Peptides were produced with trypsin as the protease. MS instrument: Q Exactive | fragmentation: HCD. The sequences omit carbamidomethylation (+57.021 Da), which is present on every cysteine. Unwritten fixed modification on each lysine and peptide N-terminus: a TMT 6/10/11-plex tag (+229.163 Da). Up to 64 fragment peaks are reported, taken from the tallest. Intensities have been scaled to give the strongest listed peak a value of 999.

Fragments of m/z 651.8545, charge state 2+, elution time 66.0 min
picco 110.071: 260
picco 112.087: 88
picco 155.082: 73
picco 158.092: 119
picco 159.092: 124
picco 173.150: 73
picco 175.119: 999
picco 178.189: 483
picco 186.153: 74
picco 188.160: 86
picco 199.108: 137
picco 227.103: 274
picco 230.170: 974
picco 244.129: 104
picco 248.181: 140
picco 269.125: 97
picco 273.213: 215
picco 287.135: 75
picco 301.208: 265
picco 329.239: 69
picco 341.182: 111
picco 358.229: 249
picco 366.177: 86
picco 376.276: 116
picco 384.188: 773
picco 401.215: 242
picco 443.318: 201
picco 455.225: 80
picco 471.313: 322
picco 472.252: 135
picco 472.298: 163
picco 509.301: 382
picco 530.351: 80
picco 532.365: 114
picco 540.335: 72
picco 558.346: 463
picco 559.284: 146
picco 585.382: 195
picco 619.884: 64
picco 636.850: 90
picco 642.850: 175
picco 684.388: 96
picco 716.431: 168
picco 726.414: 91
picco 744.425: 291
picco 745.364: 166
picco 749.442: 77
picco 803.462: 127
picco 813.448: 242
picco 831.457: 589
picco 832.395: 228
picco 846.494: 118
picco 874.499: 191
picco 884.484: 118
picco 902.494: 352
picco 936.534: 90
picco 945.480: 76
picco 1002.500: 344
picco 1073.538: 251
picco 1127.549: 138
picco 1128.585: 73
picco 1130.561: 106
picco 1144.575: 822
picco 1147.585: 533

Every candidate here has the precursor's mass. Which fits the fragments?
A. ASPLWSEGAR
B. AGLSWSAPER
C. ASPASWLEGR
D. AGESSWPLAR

(B)
Count the b and y ions that match: 4 for A, 16 for B, 4 for C and 6 for D.

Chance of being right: 0.99
Peaks accounted for:
mz,ion
112.087,R-NH3 immonium
158.092,y1-NH3
159.092,W immonium
175.119,y1
199.108,int PE-CO
227.103,int PE
230.170,tag ion
273.213,a1
287.135,y2-NH3
301.208,b1
358.229,b2
384.188,y3-NH3
401.215,y3
443.318,a3
455.225,y4-NH3
471.313,b3
472.252,y4
530.351,a4
540.335,b4-H2O
558.346,b4
559.284,y5
642.850,prec-H2O(2+)
716.431,a5
726.414,b5-H2O
744.425,b5
745.364,y6
803.462,a6
813.448,b6-H2O
831.457,b6
832.395,y7
874.499,a7
884.484,b7-H2O
902.494,b7
945.480,y8
1002.500,y9
1128.585,b9